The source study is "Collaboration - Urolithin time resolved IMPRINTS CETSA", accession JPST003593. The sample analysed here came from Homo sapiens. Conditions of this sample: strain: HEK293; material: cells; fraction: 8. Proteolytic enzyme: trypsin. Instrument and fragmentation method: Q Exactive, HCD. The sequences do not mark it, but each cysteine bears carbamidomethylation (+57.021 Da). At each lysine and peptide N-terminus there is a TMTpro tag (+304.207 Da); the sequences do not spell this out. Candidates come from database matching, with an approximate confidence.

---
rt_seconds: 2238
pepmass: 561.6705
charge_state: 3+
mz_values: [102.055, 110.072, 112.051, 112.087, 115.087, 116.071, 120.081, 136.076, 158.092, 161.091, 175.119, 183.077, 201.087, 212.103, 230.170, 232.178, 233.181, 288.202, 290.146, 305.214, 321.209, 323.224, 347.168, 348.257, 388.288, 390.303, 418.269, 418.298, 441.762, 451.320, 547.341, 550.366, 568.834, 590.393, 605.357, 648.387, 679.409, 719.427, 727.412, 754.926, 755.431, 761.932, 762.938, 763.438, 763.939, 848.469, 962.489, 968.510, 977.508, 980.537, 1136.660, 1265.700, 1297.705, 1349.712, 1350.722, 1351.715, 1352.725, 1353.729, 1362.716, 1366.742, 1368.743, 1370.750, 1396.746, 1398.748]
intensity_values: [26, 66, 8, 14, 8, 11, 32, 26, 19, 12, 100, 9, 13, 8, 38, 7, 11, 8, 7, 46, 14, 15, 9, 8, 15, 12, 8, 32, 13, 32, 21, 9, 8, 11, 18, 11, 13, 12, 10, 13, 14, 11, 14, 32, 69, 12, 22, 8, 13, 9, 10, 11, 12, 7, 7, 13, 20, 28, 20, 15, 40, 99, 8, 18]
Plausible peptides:
#1 LETAEEVKR | 99%
Modified residues: only the fixed ones | Error: +2.2 ppm | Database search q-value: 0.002 | Protein: Myosin-9 (MYH9, P35579) | Protein's organism: Homo sapiens | Stretches of unproven order: V7-K8
Annotated peaks:
175.12: y1+
305.21: cleaved tag
418.30: b1+
102.06: imm. E
547.34: b2+
158.09: y1-NH3+
112.09: imm. R-NH3
977.51: b6+
719.43: b4+
848.47: b5+
390.30: a1+
1265.70: y8+
648.39: b3+
590.39: y2-NH3+
1136.66: y7+
568.83: y7++
418.27: y4++